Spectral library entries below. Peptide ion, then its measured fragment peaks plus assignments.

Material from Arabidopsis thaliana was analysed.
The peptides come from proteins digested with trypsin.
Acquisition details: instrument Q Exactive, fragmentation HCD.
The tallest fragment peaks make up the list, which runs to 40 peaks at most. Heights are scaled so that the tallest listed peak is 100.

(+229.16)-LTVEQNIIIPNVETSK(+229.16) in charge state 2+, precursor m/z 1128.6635
> 149.874   7%
> 149.888   26%
> 173.458   18%
> 175.117   15%
> 230.170   48% "intact tag"
> 315.257   7% "a1"
> 343.253   16% "b1"
> 376.276   20% "y1"
> 406.371   6%
> 444.298   12% "b2"
> 463.306   11% "y2"
> 476.234   7%
> 543.368   11% "b3"
> 564.356   11% "y3"
> 672.415   20% "b4"
> 693.402   10% "y4"
> 772.481   7% "a5"
> 800.464   13% "b5"
> 905.375   6%
> 914.514   34% "b6"
> 986.549   6% "y7-NH3"
> 999.596   7% "a7"
> 1003.562   100% "y7"
> 1008.088   7%
> 1027.600   29% "b7"
> 1028.583   14%
> 1097.031   18%
> 1097.514   16%
> 1103.552   6%
> 1116.647   21% "y8"
> 1117.620   13%
> 1118.590   6%
> 1119.623   7%
> 1120.620   18%
> 1121.022   27%
> 1121.538   26%
> 1140.678   35% "b8"
> 1229.740   16% "y9"
> 1230.724   11%
> 1253.764   27% "b9"
Posterior probability: 99%

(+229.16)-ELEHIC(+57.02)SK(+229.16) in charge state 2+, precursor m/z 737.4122
> 110.070   20% "H immonium"
> 173.446   44%
> 173.465   22%
> 175.119   31%
> 188.158   12%
> 230.170   100% "intact tag"
> 248.180   79%
> 345.217   17%
> 359.211   17% "b1"
> 376.274   27% "y1"
> 408.180   11%
> 413.238   10%
> 472.291   16% "b2"
> 491.228   12%
> 517.317   16%
> 601.340   35% "b3"
> 623.333   37% "y3"
> 688.428   11%
> 689.431   72%
> 691.430   9%
> 706.406   12%
> 711.411   17%
> 719.396   15% "y4-NH3"
> 720.386   18% "b4-H2O"
> 721.450   24%
> 728.390   13%
> 728.899   15% "precursor-NH3++"
> 729.412   10%
> 779.488   16%
> 851.478   22% "b5"
> 873.479   27% "y5"
> 1002.520   11% "y6"
> 1026.502   11%
> 1027.016   10%
> 1027.530   18%
> 1115.599   12% "y7"
> 1315.683   16%
> 1316.711   43%
> 1317.686   42%
> 1318.708   33%
Posterior probability: 98%